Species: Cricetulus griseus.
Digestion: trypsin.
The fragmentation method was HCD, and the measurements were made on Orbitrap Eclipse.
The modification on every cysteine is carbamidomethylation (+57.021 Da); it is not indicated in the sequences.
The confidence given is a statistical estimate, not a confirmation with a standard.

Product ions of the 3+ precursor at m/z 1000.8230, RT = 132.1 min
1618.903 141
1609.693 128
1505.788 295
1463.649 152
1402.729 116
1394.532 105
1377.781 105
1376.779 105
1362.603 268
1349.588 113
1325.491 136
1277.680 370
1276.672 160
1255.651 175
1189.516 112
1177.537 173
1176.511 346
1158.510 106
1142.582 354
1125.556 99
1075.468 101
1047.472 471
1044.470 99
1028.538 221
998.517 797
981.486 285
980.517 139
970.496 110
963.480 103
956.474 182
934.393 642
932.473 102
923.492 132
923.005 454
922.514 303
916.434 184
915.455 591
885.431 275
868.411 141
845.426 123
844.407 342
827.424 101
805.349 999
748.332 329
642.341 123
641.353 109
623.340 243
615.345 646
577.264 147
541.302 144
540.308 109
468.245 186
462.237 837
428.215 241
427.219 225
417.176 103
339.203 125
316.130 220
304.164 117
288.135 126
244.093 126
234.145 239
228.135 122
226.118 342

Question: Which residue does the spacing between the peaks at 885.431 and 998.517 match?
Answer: Peak-to-peak difference 113.086; matches leucine or isoleucine (L/I), residue mass 113.084.

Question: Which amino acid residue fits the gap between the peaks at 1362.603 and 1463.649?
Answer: It works out to 101.046, which fits threonine (T) (residue mass 101.048).

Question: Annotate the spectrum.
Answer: 234.145 = y2 +SK, 462.237 = y4 +PM, 577.264 = y5 +D, 748.332 = y7 +GN, 805.349 = y8 +G, 934.393 = y9 +E, 1047.472 = y10 +L, 1176.511 = y11 +E, 1362.603 = y12 +W, 1463.649 = y13 +T, 428.215 = b4, 541.302 = b5 +L, 642.341 = b6 +T, 885.431 = b8 +EN, 998.517 = b9 +I, 1158.510 = y11-H2O, 868.411 = b8-NH3, 980.517 = b9-H2O, 981.486 = b9-NH3, 228.135 = int. NL, 244.093 = int. EN, 288.135 = int. TW, 316.130 = int. WE, 417.176 = int. TWE, 427.219 = int. PITD, 641.353 = int. PITDLT

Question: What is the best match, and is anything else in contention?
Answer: IAENLTENIPITDLTWELEGGNDPMSK (prob. 99%)

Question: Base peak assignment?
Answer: The signal at m/z 805.349 corresponds to y8, namely the last 8 residues (GGNDPMSK), charge 1+.

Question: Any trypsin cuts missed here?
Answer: None were missed.

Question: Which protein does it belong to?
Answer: Nucleolar protein 8 (Nol8, G3HP25), residues 178 to 204 (not unique: other genes encoding it, 1).